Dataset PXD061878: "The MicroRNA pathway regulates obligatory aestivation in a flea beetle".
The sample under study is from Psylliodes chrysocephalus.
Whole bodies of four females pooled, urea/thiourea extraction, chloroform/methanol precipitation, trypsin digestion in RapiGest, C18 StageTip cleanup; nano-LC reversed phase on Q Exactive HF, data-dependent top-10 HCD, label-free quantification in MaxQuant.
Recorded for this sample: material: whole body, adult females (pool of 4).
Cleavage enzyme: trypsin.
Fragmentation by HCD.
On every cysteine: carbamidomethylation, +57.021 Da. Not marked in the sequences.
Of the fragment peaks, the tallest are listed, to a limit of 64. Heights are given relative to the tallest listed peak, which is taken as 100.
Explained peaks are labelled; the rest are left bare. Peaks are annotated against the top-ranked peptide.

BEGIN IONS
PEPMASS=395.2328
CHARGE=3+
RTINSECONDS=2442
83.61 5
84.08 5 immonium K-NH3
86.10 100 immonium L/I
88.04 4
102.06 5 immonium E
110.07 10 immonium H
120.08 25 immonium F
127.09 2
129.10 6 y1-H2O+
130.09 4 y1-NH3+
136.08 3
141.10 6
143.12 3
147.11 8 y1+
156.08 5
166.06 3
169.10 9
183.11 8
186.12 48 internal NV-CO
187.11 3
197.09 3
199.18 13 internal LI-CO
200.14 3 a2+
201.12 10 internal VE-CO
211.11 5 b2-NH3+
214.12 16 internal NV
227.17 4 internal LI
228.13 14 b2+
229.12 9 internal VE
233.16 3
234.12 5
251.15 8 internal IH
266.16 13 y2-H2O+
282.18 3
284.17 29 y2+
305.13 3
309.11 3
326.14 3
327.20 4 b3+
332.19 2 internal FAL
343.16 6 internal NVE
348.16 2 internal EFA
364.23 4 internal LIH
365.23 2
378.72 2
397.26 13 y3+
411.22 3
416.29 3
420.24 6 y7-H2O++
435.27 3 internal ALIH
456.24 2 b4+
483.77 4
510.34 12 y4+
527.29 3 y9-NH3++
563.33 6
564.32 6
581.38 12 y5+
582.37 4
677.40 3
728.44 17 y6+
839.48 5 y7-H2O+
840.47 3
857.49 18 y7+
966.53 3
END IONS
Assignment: INVEFALIHK
Assignment confidence: 90%
Other candidates: LNVEFALIHK, probability 10%
The sequence fits with Ile and with Leu.
PTMs: none
Mass error: +0.4 ppm
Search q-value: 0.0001